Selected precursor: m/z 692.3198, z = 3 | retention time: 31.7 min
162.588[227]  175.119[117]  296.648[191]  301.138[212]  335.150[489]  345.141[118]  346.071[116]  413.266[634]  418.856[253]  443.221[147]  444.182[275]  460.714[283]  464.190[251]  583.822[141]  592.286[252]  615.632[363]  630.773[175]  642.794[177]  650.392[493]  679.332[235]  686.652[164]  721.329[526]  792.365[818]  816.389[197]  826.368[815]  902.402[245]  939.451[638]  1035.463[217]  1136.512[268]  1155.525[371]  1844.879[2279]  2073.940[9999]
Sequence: DDGRPGVEITDQAEKEC[+57.0215]R
Match probability: 99%
Modified residues: carbamidomethylation on C17 | Molecular formula: C82H135N27O34S | Precursor error: -0.5 ppm | Bonds covered: 12 of 17 | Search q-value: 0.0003 | Observed mass: 2073.938 Da | Order not fixed by the main ion series: G3-R4, P5-E8
Peak annotations:
- y16+, 1844.88
- y6+, 792.37
- b8+, 826.37
- b9+, 939.45
- y5+, 721.33
- y2+, 335.15
- b11+, 1155.53
- y16+++, 615.63
- y7++, 460.71
- b4+, 444.18
- y9+, 1136.51
- y4+, 592.29
- y3+, 464.19
- y7-H2O+, 902.40
- y8+, 1035.46
- y14++, 816.39
- y4++, 296.65
- prec-NH3+++, 686.65
- internal TDQ, 345.14
- y1+, 175.12

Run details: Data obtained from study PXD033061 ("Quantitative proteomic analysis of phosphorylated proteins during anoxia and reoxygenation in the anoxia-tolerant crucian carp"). Source organism: Carassius carassius. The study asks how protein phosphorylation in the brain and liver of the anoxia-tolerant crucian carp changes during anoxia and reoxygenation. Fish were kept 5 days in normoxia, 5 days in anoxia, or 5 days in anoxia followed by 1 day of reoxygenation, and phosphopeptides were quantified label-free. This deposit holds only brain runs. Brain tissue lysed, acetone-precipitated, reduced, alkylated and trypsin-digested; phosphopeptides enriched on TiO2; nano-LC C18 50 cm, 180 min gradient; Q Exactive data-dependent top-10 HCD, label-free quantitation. The sample: material: brain; extract: phosphopeptides (TiO2 enrichment). The protein sample was treated with trypsin for digestion. Recorded on Q Exactive.